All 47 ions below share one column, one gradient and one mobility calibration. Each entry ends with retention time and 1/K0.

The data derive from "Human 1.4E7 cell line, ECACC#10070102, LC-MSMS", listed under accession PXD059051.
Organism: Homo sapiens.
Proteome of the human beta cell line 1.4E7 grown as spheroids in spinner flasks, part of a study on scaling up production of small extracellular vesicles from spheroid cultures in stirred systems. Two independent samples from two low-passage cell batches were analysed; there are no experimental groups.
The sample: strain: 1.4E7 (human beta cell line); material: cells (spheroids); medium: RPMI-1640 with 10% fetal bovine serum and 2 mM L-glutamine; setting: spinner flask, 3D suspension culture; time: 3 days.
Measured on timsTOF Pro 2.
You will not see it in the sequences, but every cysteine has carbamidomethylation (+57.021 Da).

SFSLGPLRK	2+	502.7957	22.3	0.834
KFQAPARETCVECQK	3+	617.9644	9.2	0.808
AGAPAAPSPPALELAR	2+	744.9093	29.0	0.995
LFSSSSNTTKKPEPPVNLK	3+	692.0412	16.7	0.970
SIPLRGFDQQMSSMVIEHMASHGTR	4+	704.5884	35.1	0.912
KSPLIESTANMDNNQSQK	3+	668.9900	13.8	0.851
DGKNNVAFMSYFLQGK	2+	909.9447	39.0	1.107
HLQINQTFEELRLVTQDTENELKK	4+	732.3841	38.3	0.929
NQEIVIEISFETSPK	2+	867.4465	36.7	1.152
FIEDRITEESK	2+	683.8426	15.0	0.962
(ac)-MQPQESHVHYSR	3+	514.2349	11.5	0.795
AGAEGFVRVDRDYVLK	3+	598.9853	24.3	0.857
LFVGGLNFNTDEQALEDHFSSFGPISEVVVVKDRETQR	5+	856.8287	42.0	1.008
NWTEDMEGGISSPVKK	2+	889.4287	24.1	1.122
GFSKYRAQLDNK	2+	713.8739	32.8	1.018
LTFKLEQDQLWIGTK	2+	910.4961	35.8	1.133
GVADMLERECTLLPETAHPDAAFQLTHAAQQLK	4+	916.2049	37.4	1.137
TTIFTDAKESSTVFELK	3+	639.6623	32.6	0.915
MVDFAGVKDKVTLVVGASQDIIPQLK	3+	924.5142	41.7	1.134
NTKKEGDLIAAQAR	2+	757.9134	9.0	0.990
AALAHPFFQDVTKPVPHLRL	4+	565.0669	32.3	0.869
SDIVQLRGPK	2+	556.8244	14.9	0.886
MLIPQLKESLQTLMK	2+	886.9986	40.3	1.172
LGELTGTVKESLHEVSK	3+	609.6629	22.8	0.883
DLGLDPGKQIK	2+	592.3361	18.9	0.928
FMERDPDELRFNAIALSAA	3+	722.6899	35.6	0.876
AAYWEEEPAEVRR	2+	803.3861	19.6	1.024
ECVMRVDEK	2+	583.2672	9.1	0.865
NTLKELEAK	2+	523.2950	11.5	0.847
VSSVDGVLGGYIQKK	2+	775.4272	27.1	1.100
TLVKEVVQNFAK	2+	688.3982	29.0	0.992
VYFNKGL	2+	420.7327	21.0	0.757
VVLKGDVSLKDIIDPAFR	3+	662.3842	35.8	0.949
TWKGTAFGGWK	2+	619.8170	24.2	0.923
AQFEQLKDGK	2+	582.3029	10.6	0.914
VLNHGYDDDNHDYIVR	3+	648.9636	15.2	0.908
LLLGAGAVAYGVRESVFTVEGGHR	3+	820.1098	37.4	1.081
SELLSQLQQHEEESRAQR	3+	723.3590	21.4	0.942
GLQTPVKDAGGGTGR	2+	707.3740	9.5	0.948
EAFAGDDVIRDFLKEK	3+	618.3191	36.9	0.843
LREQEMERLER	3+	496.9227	11.9	0.777
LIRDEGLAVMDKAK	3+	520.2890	18.8	0.845
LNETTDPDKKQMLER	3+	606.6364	10.2	0.851
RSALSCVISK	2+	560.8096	14.3	0.862
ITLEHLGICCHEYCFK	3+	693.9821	29.0	0.926
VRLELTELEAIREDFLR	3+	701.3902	41.6	0.938
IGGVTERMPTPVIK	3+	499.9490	23.1	0.797